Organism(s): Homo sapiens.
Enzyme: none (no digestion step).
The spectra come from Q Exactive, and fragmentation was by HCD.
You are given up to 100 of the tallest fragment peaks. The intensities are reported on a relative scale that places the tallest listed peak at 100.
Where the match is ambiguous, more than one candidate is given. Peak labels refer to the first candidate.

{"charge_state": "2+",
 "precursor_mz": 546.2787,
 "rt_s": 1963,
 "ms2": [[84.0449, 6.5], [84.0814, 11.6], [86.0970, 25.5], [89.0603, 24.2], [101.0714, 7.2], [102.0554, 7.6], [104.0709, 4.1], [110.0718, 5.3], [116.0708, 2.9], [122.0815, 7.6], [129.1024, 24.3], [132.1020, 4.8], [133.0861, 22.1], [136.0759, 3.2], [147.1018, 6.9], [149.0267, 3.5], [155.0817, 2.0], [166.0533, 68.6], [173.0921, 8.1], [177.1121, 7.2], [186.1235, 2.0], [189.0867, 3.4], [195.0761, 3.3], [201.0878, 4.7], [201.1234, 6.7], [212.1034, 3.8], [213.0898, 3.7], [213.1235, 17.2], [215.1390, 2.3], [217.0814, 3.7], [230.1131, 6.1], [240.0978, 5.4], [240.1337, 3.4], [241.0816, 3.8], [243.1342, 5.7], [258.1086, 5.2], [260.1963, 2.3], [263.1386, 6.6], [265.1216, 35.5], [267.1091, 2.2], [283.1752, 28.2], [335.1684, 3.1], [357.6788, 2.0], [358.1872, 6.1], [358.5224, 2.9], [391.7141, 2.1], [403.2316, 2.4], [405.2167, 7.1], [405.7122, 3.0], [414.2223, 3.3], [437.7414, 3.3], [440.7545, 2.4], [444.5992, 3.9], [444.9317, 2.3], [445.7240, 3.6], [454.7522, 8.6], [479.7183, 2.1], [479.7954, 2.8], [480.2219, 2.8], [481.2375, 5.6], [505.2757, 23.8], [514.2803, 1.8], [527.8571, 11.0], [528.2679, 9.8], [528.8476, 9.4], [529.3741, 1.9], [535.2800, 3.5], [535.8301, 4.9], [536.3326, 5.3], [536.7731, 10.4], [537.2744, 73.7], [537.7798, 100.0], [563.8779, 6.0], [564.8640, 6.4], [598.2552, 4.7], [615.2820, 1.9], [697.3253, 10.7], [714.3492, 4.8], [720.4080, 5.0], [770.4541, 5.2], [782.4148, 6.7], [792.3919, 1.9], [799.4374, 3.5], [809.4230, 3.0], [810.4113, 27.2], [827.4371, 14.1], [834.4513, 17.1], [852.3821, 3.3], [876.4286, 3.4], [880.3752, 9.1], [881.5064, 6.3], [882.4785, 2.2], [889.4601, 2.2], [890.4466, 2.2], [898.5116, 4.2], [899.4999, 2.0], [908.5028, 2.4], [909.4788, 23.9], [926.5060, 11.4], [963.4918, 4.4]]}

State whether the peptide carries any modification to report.
Yes. To report: oxidation on M9.

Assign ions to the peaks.
166.0533  y_1
265.1216  y_2
720.4080  y_6
834.4513  y_7
963.4918  y_8
258.1086  b_2
615.2820  b_5
714.3492  b_6
357.6788  b_6++
827.4371  b_7
414.2223  b_7++
926.5060  b_8
201.1234  y_2-CH4SO
770.4541  y_7-CH4SO
899.4999  y_8-CH4SO
240.0978  b_2-H2O
241.0816  b_2-NH3
598.2552  b_5-NH3
697.3253  b_6-NH3
809.4230  b_7-H2O
810.4113  b_7-NH3
405.2167  b_7-H2O++
405.7122  b_7-NH3++
908.5028  b_8-H2O
909.4788  b_8-NH3
454.7522  b_8-H2O++
101.0714  a_1
230.1131  a_2
799.4374  a_7
898.5116  a_8
514.2803  precursor-CH4SO++
537.2744  precursor-H2O++
84.0449  Imm-E-H2O
86.0970  Imm-L/I
102.0554  Imm-E

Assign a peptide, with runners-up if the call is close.
QENSRVIVM[Oxidation]
Assignment confidence: confident, 99%
Alternatives: n/a

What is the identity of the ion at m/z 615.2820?
The peak at m/z 615.2820 belongs to b_5, i.e. the first 5 residues (QENSR), charge 1+.